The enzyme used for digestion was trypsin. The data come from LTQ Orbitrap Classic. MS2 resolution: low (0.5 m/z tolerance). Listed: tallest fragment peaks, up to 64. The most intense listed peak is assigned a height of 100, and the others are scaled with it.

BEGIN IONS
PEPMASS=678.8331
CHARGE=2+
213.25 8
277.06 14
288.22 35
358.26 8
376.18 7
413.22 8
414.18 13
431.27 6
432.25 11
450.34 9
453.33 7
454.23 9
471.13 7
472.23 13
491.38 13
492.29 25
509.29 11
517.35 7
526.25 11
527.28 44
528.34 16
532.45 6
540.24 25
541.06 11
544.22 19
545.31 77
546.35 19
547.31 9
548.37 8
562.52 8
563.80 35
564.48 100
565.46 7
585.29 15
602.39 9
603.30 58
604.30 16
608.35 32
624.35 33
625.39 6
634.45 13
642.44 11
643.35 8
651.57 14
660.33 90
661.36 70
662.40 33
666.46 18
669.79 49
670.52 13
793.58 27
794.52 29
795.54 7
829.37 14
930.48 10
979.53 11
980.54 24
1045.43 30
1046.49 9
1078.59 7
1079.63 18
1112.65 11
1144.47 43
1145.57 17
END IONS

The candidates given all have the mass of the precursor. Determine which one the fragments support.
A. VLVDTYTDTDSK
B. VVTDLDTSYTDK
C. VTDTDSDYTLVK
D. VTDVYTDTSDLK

VLVDTYTDTDSK, candidate A. Matching b and y ions: 9 for A, 4 for B, 3 for C and 2 for D.

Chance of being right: 0.99
Matched peaks:
213.25  b2
432.25  y4-H2O
450.34  y4
666.46  y6
669.79  prec-H2O++
829.37  y7
930.48  y8
1045.43  y9
1046.49  y9 iso1
1144.47  y10
1145.57  y10 iso1